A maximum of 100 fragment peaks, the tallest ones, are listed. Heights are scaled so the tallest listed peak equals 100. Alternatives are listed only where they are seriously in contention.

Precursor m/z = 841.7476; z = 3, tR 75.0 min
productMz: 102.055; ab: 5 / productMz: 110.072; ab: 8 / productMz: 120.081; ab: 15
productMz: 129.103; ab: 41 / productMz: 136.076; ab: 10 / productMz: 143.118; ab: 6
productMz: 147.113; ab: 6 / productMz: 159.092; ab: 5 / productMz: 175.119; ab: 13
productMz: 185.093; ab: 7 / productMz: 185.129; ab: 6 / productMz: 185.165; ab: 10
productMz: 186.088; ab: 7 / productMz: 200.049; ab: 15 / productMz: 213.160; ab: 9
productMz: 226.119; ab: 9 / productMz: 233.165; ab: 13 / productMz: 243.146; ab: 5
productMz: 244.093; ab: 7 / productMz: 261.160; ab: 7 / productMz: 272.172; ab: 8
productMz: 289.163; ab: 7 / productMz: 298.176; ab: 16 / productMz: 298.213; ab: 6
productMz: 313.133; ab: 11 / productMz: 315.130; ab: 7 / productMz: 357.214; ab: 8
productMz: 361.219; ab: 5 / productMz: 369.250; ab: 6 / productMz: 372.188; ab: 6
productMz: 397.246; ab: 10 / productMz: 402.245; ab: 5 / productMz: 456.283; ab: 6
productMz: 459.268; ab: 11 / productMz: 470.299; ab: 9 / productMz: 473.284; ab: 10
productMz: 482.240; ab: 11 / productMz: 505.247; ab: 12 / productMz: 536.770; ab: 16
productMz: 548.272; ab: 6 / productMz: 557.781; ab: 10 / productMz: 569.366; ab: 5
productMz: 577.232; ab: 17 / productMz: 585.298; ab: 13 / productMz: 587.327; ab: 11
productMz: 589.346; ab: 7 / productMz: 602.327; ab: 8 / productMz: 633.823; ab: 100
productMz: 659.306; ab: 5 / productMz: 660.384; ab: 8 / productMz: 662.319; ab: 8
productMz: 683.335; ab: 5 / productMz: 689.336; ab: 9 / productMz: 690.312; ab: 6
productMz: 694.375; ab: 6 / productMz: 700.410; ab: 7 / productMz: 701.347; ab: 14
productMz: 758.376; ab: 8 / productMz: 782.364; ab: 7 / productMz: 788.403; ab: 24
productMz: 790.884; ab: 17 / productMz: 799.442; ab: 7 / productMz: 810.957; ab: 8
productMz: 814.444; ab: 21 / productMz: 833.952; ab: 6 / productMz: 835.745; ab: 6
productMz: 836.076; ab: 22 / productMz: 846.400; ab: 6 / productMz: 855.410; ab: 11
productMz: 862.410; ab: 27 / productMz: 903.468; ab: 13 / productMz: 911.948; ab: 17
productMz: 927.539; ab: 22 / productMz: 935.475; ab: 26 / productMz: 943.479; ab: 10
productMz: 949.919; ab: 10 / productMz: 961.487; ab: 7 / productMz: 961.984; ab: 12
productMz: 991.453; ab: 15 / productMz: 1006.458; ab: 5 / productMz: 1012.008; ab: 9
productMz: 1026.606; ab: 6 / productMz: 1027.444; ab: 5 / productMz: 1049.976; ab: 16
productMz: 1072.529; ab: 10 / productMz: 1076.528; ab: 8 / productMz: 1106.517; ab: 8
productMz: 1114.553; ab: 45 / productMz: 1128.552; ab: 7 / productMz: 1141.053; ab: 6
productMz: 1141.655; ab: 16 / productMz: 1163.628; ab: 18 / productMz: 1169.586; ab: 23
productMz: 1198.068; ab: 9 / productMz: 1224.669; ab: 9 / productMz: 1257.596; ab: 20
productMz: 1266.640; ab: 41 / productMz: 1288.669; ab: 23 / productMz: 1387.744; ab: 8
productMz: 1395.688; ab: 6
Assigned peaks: {"y1 +R": 175.119, "y3 +GG": 289.163, "y4 +L": 402.245, "y5 +A": 473.284, "y6 +E": 602.327, "y7 +W": 788.403, "y8 +F": 935.475, "y9 +H": 1072.529, "y9(2+)": 536.770, "y10 +P": 1169.586, "y10(2+)": 585.298, "y11 +P": 1266.640, "y11(2+)": 633.823, "y12 +E": 1395.688, "y14(2+) +GQ": 790.884, "y15(2+) +E": 855.410, "y16(2+) +L": 911.948, "y17(2+) +V": 961.487, "y18(2+) +T": 1012.008, "y19(2+) +E": 1076.528, "y20(2+) +E": 1141.053, "y21(2+) +N": 1198.068, "b2 +KN": 243.146, "b3 +E": 372.188, "b6 +ETV": 701.347, "b8 +LE": 943.479, "b10 +GQ": 1128.552, "b11 +E": 1257.596, "y12-H2O(2+)": 689.336, "y14-NH3(2+)": 782.364, "y15-H2O(2+)": 846.400, "b2-NH3": 226.119, "b6-H2O": 683.335, "p-H2O(3+)": 835.745, "p-NH3(3+)": 836.076, "AL internal": 185.129, "VL-CO internal": 185.165, "GQ internal": 186.088, "VL internal": 213.160, "NE internal": 244.093, "EGQ internal": 315.130, "Imm-E": 102.055, "Imm-H": 110.072, "Imm-F": 120.081, "Imm-W": 159.092, "y17(2+) isotope": 961.984}
Rank 1: KNEETVLEGQEPPHFWEALGGR
Estimated probability: 99%
PTMs: none
Chemical formula: C112H167N31O36
Precursor error: +0.8 ppm
Share of listed intensity explained: 49%
Bonds covered: 19 of 21
Observed mass: 2522.221 Da

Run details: Sample from Homo sapiens. Sample details: material: bladder tissue; method: LC-MS/MS, Q Exactive HF. Digestion of the proteins employed trypsin. The fragments were produced by HCD.